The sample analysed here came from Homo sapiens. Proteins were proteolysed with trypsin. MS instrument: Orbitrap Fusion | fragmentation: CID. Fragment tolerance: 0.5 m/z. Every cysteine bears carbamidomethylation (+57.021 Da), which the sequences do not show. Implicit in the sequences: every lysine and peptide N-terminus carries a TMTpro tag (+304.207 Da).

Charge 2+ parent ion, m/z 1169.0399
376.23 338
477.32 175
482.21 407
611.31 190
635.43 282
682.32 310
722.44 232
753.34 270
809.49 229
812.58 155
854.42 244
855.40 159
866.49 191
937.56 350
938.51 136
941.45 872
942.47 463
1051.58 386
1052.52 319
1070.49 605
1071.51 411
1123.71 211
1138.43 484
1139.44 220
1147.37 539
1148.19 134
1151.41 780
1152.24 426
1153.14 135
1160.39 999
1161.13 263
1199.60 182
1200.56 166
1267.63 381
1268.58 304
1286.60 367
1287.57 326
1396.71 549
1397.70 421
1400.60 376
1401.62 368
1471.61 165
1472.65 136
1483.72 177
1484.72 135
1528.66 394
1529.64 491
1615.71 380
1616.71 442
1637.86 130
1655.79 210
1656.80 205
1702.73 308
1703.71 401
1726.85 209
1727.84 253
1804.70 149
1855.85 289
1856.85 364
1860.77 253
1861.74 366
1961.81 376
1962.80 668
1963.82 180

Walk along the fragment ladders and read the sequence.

The precursor's neutral mass is 2336.065 Da, given m/z 1169.0399 and charge 2+.

y series | from C-terminus | start H2O + H+ (19.018):
y 482.21: +463.19 = a stretch that the mass alone does not identify
y 611.31: +129.10 = E
y 682.32: +71.01 = A
y 753.34: +71.02 = A
y 854.42: +101.08 = T
y 941.45: +87.03 = S
y 1070.49: +129.04 = E
y 1199.60: +129.11 = E
y 1286.60: +87.00 = S
y 1400.60: +114.00 = N
y 1471.61: +71.01 = A
y 1528.66: +57.05 = G
y 1615.71: +87.05 = S
y 1702.73: +87.02 = S
y 1860.77: +158.04 = a gap that may be A + S, or G + T (this step gives no order)
y 1961.81: +101.04 = T
Mass difference, last y ion to MH+: 375.26 = A with the terminal +304.21

Start at 1.007 (a proton) and follow the b series from the N-terminus:
b1 376.23: +375.22 = A with the terminal +304.21
b2 477.32: +101.09 = T
b4 635.43: +158.11 = a gap that may be A + S, or G + T (this step gives no order)
b5 722.44: +87.01 = S
b6 809.49: +87.05 = S
b7 866.49: +57.00 = G
b8 937.56: +71.07 = A
b9 1051.58: +114.02 = N
b11 1267.63: +216.05 = a gap that may be D + T, or E + S (this step gives no order)
b12 1396.71: +129.08 = E
b13 1483.72: +87.01 = S
b15 1655.79: +172.07 = a gap that may be A + T, or D + G (this step gives no order)
b16 1726.85: +71.06 = A
b17 1855.85: +129.00 = E
MH+ - H2O - last b ion: 463.21 = a stretch that the mass alone does not identify

Sequence with mass gaps: AT<158.11>SSGANSEESTAAE<463.19>.

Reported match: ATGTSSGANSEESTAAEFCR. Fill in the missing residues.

158.11: GT, 158.069 by calculation
463.19: FC(+57.02)R, 463.200 by calculation
Total: 2336.051 Da calculated, 2336.065 Da from the precursor.

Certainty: firm, 99%
Marked peaks: 482.21 (y3); 611.31 (y4); 682.32 (y5); 753.34 (y6); 854.42 (y7); 941.45 (y8); 1070.49 (y9); 1199.60 (y10); 1286.60 (y11); 1400.60 (y12); 1471.61 (y13); 1528.66 (y14); 1615.71 (y15); 1702.73 (y16); 1860.77 (y18); 1961.81 (y19); 376.23 (b1); 477.32 (b2); 635.43 (b4); 722.44 (b5); 809.49 (b6); 866.49 (b7); 937.56 (b8); 1051.58 (b9); 1267.63 (b11); 1396.71 (b12); 1483.72 (b13); 1655.79 (b15); 1726.85 (b16); 1855.85 (b17); 1637.86 (b15-H2O); 1160.39 (parent-H2O 2+); 855.40 (y7 M+1); 938.51 (b8 M+1); 942.47 (y8 M+1); 1052.52 (b9 M+1); 1071.51 (y9 M+1); 1200.56 (y10 M+1); 1268.58 (b11 M+1); 1287.57 (y11 M+1); 1397.70 (b12 M+1); 1401.62 (y12 M+1); 1472.65 (y13 M+1); 1484.72 (b13 M+1); 1616.71 (y15 M+1); 1656.80 (b15 M+1); 1703.71 (y16 M+1); 1727.84 (b16 M+1); 1856.85 (b17 M+1)